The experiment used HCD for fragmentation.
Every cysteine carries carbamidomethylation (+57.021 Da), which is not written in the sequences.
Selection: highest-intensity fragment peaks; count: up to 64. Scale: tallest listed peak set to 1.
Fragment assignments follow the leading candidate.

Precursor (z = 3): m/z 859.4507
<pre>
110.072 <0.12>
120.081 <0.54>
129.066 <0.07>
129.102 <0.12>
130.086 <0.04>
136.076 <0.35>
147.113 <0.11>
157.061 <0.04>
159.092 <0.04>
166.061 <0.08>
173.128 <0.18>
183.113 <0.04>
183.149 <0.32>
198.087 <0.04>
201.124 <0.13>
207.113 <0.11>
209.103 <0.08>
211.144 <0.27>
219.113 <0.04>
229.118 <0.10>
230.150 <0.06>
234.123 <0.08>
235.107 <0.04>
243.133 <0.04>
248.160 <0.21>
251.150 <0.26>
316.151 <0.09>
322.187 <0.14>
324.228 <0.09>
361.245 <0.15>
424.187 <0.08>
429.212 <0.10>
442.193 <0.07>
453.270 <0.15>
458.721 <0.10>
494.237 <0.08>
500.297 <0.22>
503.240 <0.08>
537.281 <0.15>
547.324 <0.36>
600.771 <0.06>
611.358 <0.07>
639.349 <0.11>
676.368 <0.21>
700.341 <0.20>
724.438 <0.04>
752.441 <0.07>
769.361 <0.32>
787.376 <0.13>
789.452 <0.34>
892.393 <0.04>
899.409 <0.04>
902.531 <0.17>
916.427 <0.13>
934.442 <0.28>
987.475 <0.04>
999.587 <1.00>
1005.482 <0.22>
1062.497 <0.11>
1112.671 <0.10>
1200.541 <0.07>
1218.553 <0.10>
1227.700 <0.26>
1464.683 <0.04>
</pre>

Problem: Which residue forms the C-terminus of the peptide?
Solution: Residue: lysine (K).

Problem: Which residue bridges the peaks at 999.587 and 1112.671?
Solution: The observed gap, 113.084, agrees with the residue mass of leucine or isoleucine (L/I), 113.084.

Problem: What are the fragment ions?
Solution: 110.072 = H immonium, 120.081 = F immonium, 129.066 = int(AG), 129.102 = y1-H2O, 130.086 = y1-NH3, 136.076 = Y immonium, 147.113 = y1, 159.092 = W immonium, 173.128 = int(SI-CO), 183.113 = int(SI-H2O), 183.149 = int(LP-CO), 201.124 = int(SI), 207.113 = int(SF-CO), 209.103 = int(HA), 211.144 = int(LP), 219.113 = int(FA), 229.118 = int(ID), 230.150 = y2-H2O, 235.107 = int(SF), 243.133 = int(LE), 248.160 = y2, 251.150 = b2, 316.151 = int(SID), 322.187 = b3, 324.228 = int(LPL), 361.245 = y3, 429.212 = int(LEW), 453.270 = int(PLLE), 458.721 = b8-H2O++, 494.237 = b9-H2O++, 500.297 = y8++, 503.240 = b9++, 537.281 = b5, 547.324 = y4, 639.349 = int(PLLEW), 676.368 = y5, 700.341 = b6, 769.361 = b7-H2O, 787.376 = b7, 789.452 = y6, 902.531 = y7, 916.427 = b8-H2O, 934.442 = b8, 987.475 = b9-H2O, 999.587 = y8, 1005.482 = b9, 1062.497 = b10, 1112.671 = y9, 1218.553 = b12-H2O, 1227.700 = y10, 1464.683 = b14

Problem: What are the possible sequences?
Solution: IHASQYSFAGSSIDLPLLEWLTK
Probability: 0.99

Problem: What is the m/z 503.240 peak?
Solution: The ion b9++ gives the peak at m/z 503.240; it corresponds to the first 9 residues (IHASQYSFA), charge 2+.

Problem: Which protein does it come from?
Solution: Guanine deaminase (GDA, Q9Y2T3), residues 83 to 105.

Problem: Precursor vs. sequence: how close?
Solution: m/z calculated: 859.4514. Resulting error: -0.8 ppm.